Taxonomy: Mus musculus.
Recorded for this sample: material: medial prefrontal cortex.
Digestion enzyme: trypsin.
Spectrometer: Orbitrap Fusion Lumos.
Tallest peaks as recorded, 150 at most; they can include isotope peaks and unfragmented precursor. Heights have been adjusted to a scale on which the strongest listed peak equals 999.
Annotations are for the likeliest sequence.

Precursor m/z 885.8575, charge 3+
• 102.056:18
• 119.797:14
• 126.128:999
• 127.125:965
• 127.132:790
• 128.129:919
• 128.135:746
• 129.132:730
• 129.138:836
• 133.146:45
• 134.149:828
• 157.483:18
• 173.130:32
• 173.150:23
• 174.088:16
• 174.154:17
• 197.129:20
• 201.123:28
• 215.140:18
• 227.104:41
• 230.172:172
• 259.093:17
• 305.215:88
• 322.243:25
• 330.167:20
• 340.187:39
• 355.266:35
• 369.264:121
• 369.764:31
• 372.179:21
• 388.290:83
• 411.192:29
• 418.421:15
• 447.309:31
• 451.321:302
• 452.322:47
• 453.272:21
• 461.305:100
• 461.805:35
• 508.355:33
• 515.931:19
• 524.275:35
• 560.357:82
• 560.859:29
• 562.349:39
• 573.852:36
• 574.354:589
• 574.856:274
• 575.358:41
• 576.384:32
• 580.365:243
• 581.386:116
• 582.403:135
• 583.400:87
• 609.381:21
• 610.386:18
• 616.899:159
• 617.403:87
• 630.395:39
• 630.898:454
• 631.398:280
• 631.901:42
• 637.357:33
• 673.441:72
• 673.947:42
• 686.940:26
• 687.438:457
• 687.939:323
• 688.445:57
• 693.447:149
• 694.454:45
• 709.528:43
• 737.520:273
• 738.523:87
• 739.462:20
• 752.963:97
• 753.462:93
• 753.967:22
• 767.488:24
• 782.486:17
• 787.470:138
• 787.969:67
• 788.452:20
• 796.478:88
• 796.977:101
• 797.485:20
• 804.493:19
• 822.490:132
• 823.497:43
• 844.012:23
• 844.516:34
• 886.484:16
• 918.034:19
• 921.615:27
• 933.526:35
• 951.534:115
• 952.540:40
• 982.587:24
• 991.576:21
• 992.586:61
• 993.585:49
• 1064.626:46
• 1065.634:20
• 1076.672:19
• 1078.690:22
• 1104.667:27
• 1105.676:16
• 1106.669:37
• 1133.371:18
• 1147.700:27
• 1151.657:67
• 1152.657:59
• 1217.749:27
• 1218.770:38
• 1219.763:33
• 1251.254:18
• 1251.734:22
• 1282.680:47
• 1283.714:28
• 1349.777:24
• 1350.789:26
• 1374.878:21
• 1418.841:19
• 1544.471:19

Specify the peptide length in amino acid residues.
15 residues in total.

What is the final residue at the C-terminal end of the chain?
K (lysine).

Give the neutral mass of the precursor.
2654.551 Da, found by subtracting 1.00728 from the m/z and multiplying the difference by 3.

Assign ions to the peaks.
451.321: y1 +K(+304.21)
580.365: y2 +E
693.447: y3 +L
822.490: y4 +E
951.534: y5 +E
1064.626: y6 +L
1151.657: y7 +S
1282.680: y8 +M
737.520: b1 +(+304.21)-K(+304.21)
369.264: b1^2
921.615: b3 +PS
461.305: b3^2
1147.700: b5 +PE
574.354: b5^2
630.898: b6^2 +I
687.438: b7^2 +L
752.963: b8^2 +M
796.478: b9^2 +S
562.349: y2-H2O
804.493: y4-H2O
933.526: y5-H2O
787.470: b9-H2O^2
844.012: b10-H2O^2
844.516: b10-NH3^2
709.528: a1
173.130: int. SL-CO
201.123: int. SL
227.104: int. PE
259.093: int. EE
330.167: int. SLE
340.187: int. PEI
372.179: int. LEE
411.192: int. PSPE
453.272: int. PEIL
524.275: int. PSPEI
637.357: int. PSPEIL
102.056: immonium E
305.215: tag ion
126.128: tag reporter
127.125: tag reporter
127.132: tag reporter
128.129: tag reporter
128.135: tag reporter
129.132: tag reporter
129.138: tag reporter
133.146: tag reporter
134.149: tag reporter
369.764: b1^2+i
452.322: y1+i
461.805: b3^2+i
574.856: b5^2+i
575.358: b5^2+2i
631.398: b6^2+i
631.901: b6^2+2i
687.939: b7^2+i
688.445: b7^2+2i
694.454: y3+i
738.523: b1+i
753.462: b8^2+i
753.967: b8^2+2i
787.969: b9-H2O^2+i
796.977: b9^2+i
797.485: b9^2+2i
823.497: y4+i
952.540: y5+i
1065.634: y6+i
1152.657: y7+i

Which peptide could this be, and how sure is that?
(+304.21)-K(+304.21)PSPEILMSLEELEK(+304.21) [high, 99%]

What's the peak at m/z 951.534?
The m/z 951.534 peak is y5, meaning the last 5 residues (EELEK), charge 1+.

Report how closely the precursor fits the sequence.
Using the theoretical m/z of 885.8535, one obtains an error of +4.5 ppm.

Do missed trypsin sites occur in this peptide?
Count: 0.